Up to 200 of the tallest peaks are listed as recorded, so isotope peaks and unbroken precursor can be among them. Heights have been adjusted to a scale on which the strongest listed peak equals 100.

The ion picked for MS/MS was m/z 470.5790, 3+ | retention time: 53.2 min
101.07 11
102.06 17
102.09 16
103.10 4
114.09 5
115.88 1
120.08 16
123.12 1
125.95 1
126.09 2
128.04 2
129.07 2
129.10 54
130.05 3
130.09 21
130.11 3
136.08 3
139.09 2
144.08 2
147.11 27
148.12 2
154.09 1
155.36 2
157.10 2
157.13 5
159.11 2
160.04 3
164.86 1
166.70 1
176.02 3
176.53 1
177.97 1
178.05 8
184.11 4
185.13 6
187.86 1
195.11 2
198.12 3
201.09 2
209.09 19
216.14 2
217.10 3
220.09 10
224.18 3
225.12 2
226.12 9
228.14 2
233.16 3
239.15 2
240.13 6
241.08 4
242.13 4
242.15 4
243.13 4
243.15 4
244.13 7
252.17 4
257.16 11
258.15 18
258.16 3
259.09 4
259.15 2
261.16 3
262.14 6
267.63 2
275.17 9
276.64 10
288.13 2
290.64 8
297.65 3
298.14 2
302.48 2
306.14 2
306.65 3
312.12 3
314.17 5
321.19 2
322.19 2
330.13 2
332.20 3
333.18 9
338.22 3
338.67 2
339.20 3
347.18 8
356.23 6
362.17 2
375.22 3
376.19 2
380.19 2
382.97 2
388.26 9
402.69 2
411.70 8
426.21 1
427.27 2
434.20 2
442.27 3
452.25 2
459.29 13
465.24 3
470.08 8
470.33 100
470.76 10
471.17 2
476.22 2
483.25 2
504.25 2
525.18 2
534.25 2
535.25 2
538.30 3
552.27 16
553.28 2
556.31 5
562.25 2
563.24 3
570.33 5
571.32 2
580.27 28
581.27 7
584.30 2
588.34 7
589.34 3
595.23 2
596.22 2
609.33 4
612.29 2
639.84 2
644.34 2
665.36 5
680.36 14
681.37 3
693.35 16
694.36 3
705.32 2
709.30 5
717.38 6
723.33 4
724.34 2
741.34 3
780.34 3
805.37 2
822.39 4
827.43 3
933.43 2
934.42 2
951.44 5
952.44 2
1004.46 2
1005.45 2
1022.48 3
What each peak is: 147.11 -> y1, 275.17 -> y2, 388.26 -> y3, 459.29 -> y4, 588.34 -> y5, 717.38 -> y6, 584.30 -> y10(2+), 243.15 -> b2, 356.23 -> b3, 427.27 -> b4, 580.27 -> b5, 290.64 -> b5(2+), 693.35 -> b6, 347.18 -> b6(2+), 822.39 -> b7, 411.70 -> b7(2+), 951.44 -> b8, 476.22 -> b8(2+), 1022.48 -> b9, 129.10 -> y1-H2O, 130.09 -> y1-NH3, 257.16 -> y2-H2O, 258.15 -> y2-NH3, 442.27 -> y4-NH3, 570.33 -> y5-H2O, 226.12 -> b2-NH3, 338.22 -> b3-H2O, 339.20 -> b3-NH3, 563.24 -> b5-NH3, 338.67 -> b6-NH3(2+), 805.37 -> b7-NH3, 402.69 -> b7-H2O(2+), 933.43 -> b8-H2O, 1004.46 -> b9-H2O, 1005.45 -> b9-NH3, 552.27 -> a5, 665.36 -> a6, 312.12 -> internal EEA-H2O, 314.17 -> internal EAL, 330.13 -> internal EEA, 525.18 -> internal E(al)LEE, 101.07 -> immonium Q, 102.06 -> immonium E, 130.11 -> y1-H2O isotope, 148.12 -> y1 isotope, 259.15 -> y2-NH3 isotope, 553.28 -> a5 isotope, 581.27 -> b5 isotope, 589.34 -> y5 isotope, 694.36 -> b6 isotope, 934.42 -> b8-H2O isotope, 952.44 -> b8 isotope
Candidates, best first:
* NKLAELEEALQK and an aluminium ion in place of three protons (+23.958 Da), position not fixed by the fragments, 0.90
Measured neutral mass: 1408.715 Da

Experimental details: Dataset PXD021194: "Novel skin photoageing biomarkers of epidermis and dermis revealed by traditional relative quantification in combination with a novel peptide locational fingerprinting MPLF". organism=Homo sapiens. Sample conditions: material: skin epidermis. Digestion protease: trypsin. Instrument used: Q Exactive. Fragmentation used: HCD.